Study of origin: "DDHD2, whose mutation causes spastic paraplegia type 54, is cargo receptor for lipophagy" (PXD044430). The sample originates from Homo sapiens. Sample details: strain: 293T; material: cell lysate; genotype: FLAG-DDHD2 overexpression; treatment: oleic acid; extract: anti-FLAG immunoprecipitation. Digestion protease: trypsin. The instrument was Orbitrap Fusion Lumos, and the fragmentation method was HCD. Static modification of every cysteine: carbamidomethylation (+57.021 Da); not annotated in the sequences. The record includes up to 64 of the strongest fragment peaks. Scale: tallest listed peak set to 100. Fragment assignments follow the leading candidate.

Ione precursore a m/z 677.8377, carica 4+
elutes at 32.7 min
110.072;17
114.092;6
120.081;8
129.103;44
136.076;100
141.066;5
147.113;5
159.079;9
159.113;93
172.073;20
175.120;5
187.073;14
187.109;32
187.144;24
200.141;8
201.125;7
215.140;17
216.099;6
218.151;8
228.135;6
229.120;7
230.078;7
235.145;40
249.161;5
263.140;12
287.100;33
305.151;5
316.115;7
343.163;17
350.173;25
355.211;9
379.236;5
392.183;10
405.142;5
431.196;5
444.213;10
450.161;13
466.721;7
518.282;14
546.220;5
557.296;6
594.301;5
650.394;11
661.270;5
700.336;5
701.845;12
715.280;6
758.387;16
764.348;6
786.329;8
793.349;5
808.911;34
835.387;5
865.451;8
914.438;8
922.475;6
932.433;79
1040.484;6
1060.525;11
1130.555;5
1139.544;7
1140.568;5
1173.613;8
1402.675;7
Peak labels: 147.113: y1 +K, 218.151: y2 +A, 355.211: y3 +H, 835.387: y7, 932.433: y8 +P, 466.721: y8++, 1060.525: y9 +K, 1173.613: y10 +L, 1402.675: y12 +ND, 701.845: y12++, 758.387: y13++ +L, 808.911: y14++ +T, 865.451: y15++ +I, 922.475: y16++ +N, 1130.555: y20++, 187.109: b2 +SV, 350.173: b3 +Y, 764.348: b7, 129.103: y1-H2O, 200.141: y2-H2O, 201.125: y2-NH3, 159.113: a2, 187.073: GE internal, 187.144: IT-CO internal, 215.140: IT internal, 216.099: TN internal, 228.135: NI internal, 229.120: DL internal, 230.078: ND internal, 235.145: VY-CO internal, 263.140: VY internal, 316.115: GEE internal, 343.163: LND internal, 444.213: TLND internal, 110.072: Imm-H, 136.076: Imm-Y
What it could be:
* SVYVGEETNITLNDLKPAMDYHAK, probability 99%
Formula: C119H186N30O40S
Precursor error: +2.0 ppm
Bonds covered: 16 of 23
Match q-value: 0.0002
Species: Homo sapiens
Observed mass: 2707.322 Da